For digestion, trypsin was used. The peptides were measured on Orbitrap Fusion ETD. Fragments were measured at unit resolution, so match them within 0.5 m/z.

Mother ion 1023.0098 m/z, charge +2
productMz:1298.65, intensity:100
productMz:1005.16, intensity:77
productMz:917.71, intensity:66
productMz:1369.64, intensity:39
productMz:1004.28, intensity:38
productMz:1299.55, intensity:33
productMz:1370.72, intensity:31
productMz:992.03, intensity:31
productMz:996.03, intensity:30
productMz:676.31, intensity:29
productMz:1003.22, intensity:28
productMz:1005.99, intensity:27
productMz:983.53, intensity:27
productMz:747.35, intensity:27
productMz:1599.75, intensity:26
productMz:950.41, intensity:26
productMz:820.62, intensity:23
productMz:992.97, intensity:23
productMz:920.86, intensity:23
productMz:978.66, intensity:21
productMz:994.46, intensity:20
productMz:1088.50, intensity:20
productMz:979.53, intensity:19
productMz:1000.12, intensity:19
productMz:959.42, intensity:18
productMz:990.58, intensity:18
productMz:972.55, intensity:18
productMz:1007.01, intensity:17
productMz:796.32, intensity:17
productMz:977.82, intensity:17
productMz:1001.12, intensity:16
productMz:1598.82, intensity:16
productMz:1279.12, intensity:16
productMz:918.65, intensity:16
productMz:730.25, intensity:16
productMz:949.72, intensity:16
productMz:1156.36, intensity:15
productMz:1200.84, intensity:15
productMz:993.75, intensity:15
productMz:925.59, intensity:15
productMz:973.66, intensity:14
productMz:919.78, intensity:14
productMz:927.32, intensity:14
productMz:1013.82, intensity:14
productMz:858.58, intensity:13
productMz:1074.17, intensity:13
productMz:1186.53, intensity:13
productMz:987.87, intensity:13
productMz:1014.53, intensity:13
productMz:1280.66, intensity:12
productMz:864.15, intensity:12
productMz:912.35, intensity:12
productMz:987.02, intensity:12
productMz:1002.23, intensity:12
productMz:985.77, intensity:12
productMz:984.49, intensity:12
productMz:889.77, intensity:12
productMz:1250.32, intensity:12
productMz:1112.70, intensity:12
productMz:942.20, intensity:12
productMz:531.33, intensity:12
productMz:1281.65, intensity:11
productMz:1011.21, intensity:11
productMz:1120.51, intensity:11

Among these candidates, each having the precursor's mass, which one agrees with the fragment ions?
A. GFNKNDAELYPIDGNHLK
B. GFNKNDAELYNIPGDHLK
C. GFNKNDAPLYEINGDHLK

Option C. Count the b and y ions that match: 10 for A, 9 for B and 13 for C.

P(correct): 99%
Peak assignments:
796.32,y7
925.59,y8
1088.50,y9
1298.65,y11
1369.64,y12
1598.82,y14
864.15,y15^2
994.46,y17^2
676.31,b6
747.35,b7
1120.51,b10
1280.66,y11-H2O
730.25,b7-NH3
1299.55,y11 iso1
1370.72,y12 iso1